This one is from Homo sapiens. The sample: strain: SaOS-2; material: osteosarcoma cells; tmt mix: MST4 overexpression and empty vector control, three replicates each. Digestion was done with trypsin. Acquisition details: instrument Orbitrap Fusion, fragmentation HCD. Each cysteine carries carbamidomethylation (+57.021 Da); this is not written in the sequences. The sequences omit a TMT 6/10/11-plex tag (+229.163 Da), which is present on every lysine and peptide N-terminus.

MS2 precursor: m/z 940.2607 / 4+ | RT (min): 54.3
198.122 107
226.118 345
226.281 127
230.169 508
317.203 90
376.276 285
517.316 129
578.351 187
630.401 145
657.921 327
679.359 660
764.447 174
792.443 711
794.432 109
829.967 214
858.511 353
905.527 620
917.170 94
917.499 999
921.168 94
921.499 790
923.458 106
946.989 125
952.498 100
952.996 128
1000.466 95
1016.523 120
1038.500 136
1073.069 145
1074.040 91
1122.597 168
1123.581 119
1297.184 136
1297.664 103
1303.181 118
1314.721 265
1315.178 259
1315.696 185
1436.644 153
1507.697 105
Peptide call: TSFNLLPQPSSIVLEEDHKVEESCAIK [0.90]
Modifications: only the fixed ones
Monoisotopic mass: 3757.0217 Da
Precursor error: -2.1 ppm
Protein: Zinc finger CCHC domain-containing protein 8 (ZCCHC8, Q6NZY4)
Organism: Homo sapiens
Fragment assignments:
- intact tag, 230.169
- y1, 376.276
- b4, 679.359
- a5, 764.447
- b5, 792.443
- y10 2+, 829.967
- b6, 905.527
- y13 2+, 1016.523
- y14 2+, 1073.069
- y15 2+, 1122.597
- b10, 1314.721